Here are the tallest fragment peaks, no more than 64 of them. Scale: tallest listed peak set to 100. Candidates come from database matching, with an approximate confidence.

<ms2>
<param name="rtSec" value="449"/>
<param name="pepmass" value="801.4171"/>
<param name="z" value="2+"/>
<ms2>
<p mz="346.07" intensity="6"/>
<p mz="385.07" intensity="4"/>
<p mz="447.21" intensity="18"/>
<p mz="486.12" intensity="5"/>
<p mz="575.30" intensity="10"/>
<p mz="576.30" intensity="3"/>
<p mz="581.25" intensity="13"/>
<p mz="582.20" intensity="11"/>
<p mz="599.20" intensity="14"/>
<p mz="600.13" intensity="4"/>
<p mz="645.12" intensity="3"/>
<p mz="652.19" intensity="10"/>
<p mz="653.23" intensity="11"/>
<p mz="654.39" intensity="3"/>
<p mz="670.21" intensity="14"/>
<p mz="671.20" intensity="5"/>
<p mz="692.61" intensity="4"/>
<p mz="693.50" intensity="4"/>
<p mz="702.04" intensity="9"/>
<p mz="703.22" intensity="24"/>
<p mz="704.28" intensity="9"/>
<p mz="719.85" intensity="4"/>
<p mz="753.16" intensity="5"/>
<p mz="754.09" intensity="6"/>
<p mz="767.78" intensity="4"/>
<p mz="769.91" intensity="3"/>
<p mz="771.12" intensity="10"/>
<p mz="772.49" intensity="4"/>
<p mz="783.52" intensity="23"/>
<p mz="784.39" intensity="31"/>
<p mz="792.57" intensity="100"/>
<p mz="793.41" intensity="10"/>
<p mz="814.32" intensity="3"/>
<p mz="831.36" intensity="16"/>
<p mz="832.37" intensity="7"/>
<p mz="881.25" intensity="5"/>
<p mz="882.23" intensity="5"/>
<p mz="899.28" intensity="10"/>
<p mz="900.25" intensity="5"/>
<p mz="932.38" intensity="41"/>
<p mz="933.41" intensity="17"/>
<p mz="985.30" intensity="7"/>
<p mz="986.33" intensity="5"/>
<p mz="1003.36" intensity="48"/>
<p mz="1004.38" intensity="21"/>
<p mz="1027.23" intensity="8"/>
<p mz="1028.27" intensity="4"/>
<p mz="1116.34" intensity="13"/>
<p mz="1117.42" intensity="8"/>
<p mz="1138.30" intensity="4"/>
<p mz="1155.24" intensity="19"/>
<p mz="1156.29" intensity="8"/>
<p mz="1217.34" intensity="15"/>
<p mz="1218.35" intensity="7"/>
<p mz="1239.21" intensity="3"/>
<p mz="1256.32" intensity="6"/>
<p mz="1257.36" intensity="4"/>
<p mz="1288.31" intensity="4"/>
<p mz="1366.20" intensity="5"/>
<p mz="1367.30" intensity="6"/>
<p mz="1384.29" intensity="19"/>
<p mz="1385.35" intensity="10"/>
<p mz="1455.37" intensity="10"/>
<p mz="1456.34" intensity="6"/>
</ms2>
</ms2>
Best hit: AQNATLATQQQTQAK, 99%
Measured neutral mass: 1600.820 Da
Assigned peaks: y(3) = 346.07 | y(4) = 447.21 | y(5) = 575.30 | y(6) = 703.22 | y(7) = 831.36 | y(8) = 932.38 | y(9) = 1003.36 | y(10) = 1116.34 | y(11) = 1217.34 | y(13)^2 = 702.04 | b(4) = 385.07 | b(5) = 486.12 | b(6) = 599.20 | b(7) = 670.21 | b(8) = 771.12 | b(9) = 899.28 | b(10) = 1027.23 | b(11) = 1155.24 | b(12) = 1256.32 | b(13) = 1384.29 | b(14) = 1455.37 | y(7)-NH3 = 814.32 | y(9)-H2O = 985.30 | b(6)-H2O = 581.25 | b(7)-H2O = 652.19 | b(7)-NH3 = 653.23 | b(8)-H2O = 753.16 | b(8)-NH3 = 754.09 | b(9)-H2O = 881.25 | b(11)-NH3 = 1138.30 | precursor-H2O^2 = 792.57 | y(5) 13C = 576.30 | b(6) 13C = 600.13 | b(7)-NH3 13C = 654.39 | b(7) 13C = 671.20 | y(6) 13C = 704.28 | y(7) 13C = 832.37 | b(9) 13C = 900.25 | y(8) 13C = 933.41 | y(9) 13C = 1004.38 | b(10) 13C = 1028.27 | y(10) 13C = 1117.42 | b(11) 13C = 1156.29 | y(11) 13C = 1218.35 | b(12) 13C = 1257.36 | b(13) 13C = 1385.35 | b(14) 13C = 1456.34

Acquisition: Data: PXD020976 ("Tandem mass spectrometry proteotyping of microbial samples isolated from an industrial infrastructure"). Enzyme used for proteolysis: trypsin. Spectrometer: LTQ Orbitrap. Fragment tolerance: 0.5 m/z.